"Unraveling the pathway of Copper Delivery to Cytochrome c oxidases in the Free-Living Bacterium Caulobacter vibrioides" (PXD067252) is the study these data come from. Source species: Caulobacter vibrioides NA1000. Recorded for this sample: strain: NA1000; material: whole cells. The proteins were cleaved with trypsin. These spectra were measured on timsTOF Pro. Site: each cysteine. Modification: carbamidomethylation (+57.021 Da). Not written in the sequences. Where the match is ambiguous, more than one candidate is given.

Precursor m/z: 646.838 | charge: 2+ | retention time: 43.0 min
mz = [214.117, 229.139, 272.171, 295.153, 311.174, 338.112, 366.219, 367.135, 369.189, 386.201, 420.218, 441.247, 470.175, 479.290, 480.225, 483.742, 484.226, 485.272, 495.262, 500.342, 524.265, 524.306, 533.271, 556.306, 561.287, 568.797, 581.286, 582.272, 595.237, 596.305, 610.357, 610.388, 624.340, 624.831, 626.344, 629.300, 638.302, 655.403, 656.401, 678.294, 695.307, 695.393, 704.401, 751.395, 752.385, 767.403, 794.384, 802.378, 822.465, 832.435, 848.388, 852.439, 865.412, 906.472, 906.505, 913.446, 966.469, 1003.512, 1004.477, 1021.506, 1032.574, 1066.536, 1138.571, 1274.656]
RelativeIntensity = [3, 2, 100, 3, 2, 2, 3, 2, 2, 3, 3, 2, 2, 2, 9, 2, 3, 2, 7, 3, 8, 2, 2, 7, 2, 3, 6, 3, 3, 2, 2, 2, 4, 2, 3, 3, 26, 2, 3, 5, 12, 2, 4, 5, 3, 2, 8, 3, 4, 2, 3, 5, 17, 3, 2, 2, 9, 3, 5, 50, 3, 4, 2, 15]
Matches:
#1 GVAVNTLGHGDPR	99%
Formula: C54H89N19O18
Monoisotopic mass: 1291.6633 Da
Intensity explained: 57%
Backbone bonds with an ion: 9 of 12
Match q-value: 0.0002
Source protein: Acetylornithine aminotransferase 1 (argD1, Q9AAL3)
Location: 37-49
Taxon: Caulobacter vibrioides
Fragment matches: y_2 at 272.171; GHGD internal at 367.135; y_3-H2O at 369.189; AVNT internal at 386.201; b_5 at 441.247; y_9(2+) at 483.742; y_10-H2O(2+) at 524.265; y_10(2+) at 533.271; y_11(2+) at 568.797; y_5 at 581.286; y_6 at 638.302; y_7 at 751.395; b_9-NH3 at 832.435; y_8 at 852.439; b_10 at 906.472; y_9 at 966.469; b_11-H2O at 1003.512; b_11-NH3 at 1004.477; b_11 at 1021.506